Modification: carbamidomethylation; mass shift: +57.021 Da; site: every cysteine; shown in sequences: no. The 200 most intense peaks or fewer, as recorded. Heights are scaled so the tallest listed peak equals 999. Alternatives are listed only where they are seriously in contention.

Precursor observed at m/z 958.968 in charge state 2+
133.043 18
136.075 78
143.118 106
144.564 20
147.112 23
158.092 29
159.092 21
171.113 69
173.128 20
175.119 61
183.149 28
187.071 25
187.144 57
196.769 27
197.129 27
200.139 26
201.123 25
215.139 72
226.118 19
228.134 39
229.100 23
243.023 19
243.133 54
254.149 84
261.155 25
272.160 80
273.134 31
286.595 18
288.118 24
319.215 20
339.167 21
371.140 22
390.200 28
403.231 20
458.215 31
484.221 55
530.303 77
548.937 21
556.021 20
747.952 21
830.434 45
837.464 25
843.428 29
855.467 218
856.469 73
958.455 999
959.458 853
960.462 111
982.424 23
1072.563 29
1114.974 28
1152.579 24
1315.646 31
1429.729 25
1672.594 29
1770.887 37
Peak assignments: 147.112: y1 +K, 261.155: y2 +N, 403.231: y4 +AA, 830.434: y8, 1072.563: y10 +LE, 1315.646: y12 +NE, 243.133: b2 +LE, 215.139: a2
Proposed sequence: LEMDLNELEGQIEAANK 90%
PTMs: none; Theoretical neutral mass: 1915.9197 Da; Explained intensity: 7%; From protein: Myosin, heavy chain 10, non-muscle (LOC127354065, A0A8C4I0J8); Measured neutral mass: 1915.921 Da

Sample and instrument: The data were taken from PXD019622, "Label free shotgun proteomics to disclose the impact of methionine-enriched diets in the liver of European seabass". Material from Dicentrarchus labrax was analysed. Sample details: material: liver; time: 85 days of feeding. Digested with trypsin. The mass spectrometer used for acquisition was Q Exactive.